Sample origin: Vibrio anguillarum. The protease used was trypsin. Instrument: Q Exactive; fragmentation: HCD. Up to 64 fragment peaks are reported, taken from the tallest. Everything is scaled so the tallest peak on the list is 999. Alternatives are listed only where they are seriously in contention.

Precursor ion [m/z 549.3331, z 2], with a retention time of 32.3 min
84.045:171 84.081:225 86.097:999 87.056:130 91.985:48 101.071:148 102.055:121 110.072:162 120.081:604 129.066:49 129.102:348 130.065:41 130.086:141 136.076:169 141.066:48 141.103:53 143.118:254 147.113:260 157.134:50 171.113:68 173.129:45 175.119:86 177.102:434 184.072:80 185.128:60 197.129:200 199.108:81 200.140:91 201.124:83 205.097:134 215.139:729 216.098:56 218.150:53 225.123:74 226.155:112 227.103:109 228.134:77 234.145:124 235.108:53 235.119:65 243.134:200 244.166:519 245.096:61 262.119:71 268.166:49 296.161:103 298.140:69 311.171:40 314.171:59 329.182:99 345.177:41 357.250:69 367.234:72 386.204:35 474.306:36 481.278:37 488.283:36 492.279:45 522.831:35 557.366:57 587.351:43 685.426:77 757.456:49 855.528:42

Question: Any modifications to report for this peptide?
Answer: No modifications to list.

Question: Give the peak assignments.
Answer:
147.113,y1
244.166,y2
357.250,y3
557.366,y5
685.426,y6
855.528,y8
243.134,b2
314.171,b3
129.102,y1-H2O
130.086,y1-NH3
226.155,y2-H2O
225.123,b2-H2O
296.161,b3-H2O
102.055,a1
215.139,a2
311.171,QSL-H2O internal
329.182,QSL internal
386.204,AVQS internal
84.045,imm. E-H2O
84.081,imm. K-NH3
86.097,imm. L/I
101.071,imm. Q

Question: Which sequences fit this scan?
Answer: ELAVQSLLPK [confident, 99%]

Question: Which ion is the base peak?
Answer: At m/z 86.097: imm. L/I, corresponding to the immonium ion of leucine or isoleucine.

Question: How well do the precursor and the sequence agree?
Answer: Using the theoretical m/z of 549.3319, one obtains an error of +2.2 ppm.

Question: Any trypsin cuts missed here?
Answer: None.